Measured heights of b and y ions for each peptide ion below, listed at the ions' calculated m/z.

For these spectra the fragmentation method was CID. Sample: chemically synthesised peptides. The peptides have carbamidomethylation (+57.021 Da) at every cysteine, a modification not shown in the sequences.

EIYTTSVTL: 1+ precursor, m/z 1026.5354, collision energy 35
507.245 6 b4
520.298 6 y5
608.293 11 b5
621.345 17 y6
695.325 19 b6
784.409 19 y7
794.393 100 b7
895.441 81 b8

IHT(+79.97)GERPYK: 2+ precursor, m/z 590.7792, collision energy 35
245.096 2 b4^2+
251.150 100 b2
282.169 2 y4^2+
309.618 1 b5^2+
310.176 3 y2
346.690 5 y5^2+
375.201 3 y6^2+
407.229 32 y3
432.164 23 b3
436.195 2 b7^2+
465.708 10 y7^2+
489.186 3 b4
517.726 10 b8^2+
534.237 44 y8^2+
563.330 43 y4
618.228 22 b5
692.373 5 y5
749.394 71 y6
774.329 29 b6
871.382 1 b7
930.408 41 y7
1034.446 8 b8

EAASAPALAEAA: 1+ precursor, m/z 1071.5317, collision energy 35
430.193 2 b5
598.283 5 b7
642.346 100 y7
711.367 32 b8
713.383 12 y8
782.404 38 b9
800.415 14 y9
871.452 11 y10
911.447 51 b10
942.489 2 y11
982.484 94 b11

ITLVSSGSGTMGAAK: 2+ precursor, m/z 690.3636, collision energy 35
215.139 2 b2
218.150 2 y2
289.187 2 y3
318.163 1 y7^2+
328.223 6 b3
346.208 7 y4
427.292 20 b4
477.249 7 y5
514.324 7 b5
526.756 3 y12^2+
578.297 35 y6
583.298 38 y13^2+
601.356 10 b6
633.822 25 y14^2+
635.318 24 y7
658.377 31 b7
722.350 15 y8
745.409 7 b8
779.372 40 y9
802.430 11 b9
866.404 37 y10
903.478 4 b10
953.436 100 y11
1034.519 5 b11
1052.504 22 y12
1091.540 3 b12
1162.577 10 b13
1165.588 11 y13
1233.614 8 b14
1266.636 1 y14

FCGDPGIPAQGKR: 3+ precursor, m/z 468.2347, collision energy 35
175.119 3 y1
280.169 5 y5^2+
308.106 30 b2
328.696 88 y6^2+
360.235 4 y3
365.128 2 b3
385.238 2 y7^2+
462.275 100 y9^2+
480.155 21 b4
488.294 5 y4
519.788 3 y10^2+
548.299 76 y11^2+
559.331 5 y5
628.314 26 y12^2+
634.229 25 b6
656.384 54 y6
747.313 34 b7
923.542 1 y9

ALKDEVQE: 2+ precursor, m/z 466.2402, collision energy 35
148.060 28 y1
185.128 21 b2
276.119 30 y2
313.223 6 b3
328.684 3 b6^2+
375.187 11 y3
392.714 59 b7^2+
428.250 4 b4
430.722 6 y7^2+
504.230 1 y4
557.293 11 b5
619.257 15 y5
656.361 71 b6
747.352 71 y6
784.420 100 b7
860.436 1 y7

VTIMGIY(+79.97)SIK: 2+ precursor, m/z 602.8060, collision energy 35
201.123 6 b2
260.197 2 y2
314.207 9 b3
347.229 6 y3
352.175 1 y5^2+
445.248 15 b4
446.206 5 y7^2+
502.269 42 b5
553.272 11 y9^2+
590.259 19 y4
615.353 2 b6
703.343 10 y5
760.364 100 y6
858.383 4 b7
891.405 58 y7
945.415 3 b8
1004.489 36 y8
1058.499 6 b9
1105.536 3 y9

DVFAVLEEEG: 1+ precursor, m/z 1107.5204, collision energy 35
433.208 3 b4
532.277 7 b5
576.251 2 y5
645.361 11 b6
675.320 2 y6
746.357 3 y7
774.403 19 b7
893.425 2 y8
903.446 40 b8
1032.488 100 b9

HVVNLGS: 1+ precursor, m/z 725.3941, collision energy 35
237.135 9 b2
276.155 3 y3
336.203 13 b3
450.246 14 b4
489.267 13 y5
563.330 100 b5
620.352 38 b6